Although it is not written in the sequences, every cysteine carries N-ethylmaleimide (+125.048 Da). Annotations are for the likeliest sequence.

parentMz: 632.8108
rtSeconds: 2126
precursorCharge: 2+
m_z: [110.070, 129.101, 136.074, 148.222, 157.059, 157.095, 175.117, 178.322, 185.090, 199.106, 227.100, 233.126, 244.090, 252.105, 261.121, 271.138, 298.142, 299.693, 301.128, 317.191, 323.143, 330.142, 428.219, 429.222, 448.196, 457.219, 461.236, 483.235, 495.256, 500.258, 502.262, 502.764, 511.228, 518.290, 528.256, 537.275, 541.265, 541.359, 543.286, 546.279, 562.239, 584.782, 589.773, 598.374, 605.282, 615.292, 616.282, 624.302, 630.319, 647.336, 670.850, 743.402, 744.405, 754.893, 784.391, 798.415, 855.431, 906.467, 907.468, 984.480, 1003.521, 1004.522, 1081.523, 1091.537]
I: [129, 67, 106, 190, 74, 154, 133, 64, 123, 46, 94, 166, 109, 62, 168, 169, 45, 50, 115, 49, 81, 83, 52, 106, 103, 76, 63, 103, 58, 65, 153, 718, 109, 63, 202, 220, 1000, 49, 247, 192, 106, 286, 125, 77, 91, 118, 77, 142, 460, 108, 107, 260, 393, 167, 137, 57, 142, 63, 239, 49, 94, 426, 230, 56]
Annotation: imm Y = 136.07, b2-H2O = 157.06, y1 = 175.12, b3-H2O = 244.09, y3 = 317.19, y4-H2O = 428.22, internal SPYL = 461.24, y9^2 = 502.26, y5 = 543.29, prec-NH3^2 = 624.30, y6 = 630.32, y7 = 743.40, y8 = 906.47, y9 = 1003.52
Candidates, best first: {"SSSPYLSPEAAR": "very strong, 99%"}
Modifications: none
Formula: C54H85N15O20
Calculated mass: 1263.6095 Da
Mass error: -2.0 ppm
Share of listed intensity explained: 20%
Backbone bonds with an ion: 7 of 11
Neutral mass: 1263.607 Da

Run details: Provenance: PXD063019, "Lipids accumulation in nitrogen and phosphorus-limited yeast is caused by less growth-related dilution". The study's record names Yarrowia lipolytica and Rhodotorula toruloides. The sample: strain: IFO0880; material: cells; method: label-free data-dependent acquisition, Orbitrap Fusion Lumos. Protease: trypsin. Fragmentation was done with HCD.